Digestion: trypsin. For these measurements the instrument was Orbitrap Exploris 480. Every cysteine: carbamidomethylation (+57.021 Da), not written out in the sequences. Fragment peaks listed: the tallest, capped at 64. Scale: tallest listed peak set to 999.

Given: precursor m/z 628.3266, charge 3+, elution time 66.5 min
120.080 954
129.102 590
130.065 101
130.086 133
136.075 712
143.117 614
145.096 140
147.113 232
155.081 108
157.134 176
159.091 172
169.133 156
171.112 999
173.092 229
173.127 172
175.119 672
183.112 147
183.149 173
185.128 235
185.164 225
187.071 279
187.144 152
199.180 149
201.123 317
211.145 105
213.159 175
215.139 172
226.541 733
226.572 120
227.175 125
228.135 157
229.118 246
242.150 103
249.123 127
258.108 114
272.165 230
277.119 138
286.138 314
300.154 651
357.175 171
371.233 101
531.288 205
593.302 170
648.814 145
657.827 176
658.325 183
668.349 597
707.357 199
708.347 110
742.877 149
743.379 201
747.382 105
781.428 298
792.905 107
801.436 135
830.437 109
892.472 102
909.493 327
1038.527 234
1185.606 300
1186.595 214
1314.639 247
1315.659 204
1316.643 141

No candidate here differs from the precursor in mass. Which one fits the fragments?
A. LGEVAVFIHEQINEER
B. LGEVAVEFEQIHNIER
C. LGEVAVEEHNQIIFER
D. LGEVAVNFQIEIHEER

The answer is B, LGEVAVEFEQIHNIER. A count of matched b and y ions gives 7 for A, 14 for B, 9 for C and 8 for D.

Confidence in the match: 0.99
Fragment assignments: 120.08 -> immonium F, 143.12 -> a2+, 171.11 -> b2+, 175.12 -> y1+, 187.07 -> int GE, 201.12 -> int EV-CO, 228.14 -> int NI, 229.12 -> int EV, 242.15 -> int QI, 249.12 -> int EF-CO, 258.11 -> int EQ, 277.12 -> int EF, 286.14 -> int GEV, 300.15 -> b3+, 357.18 -> int NIE, 531.29 -> y4+, 593.30 -> y9++, 648.81 -> y10-H2O++, 657.83 -> y10++, 658.33 -> y10++ isotope, 668.35 -> y5+, 707.36 -> y11++, 742.88 -> y12++, 743.38 -> y12++ isotope, 781.43 -> y6+, 909.49 -> y7+, 1038.53 -> y8+, 1185.61 -> y9+, 1314.64 -> y10+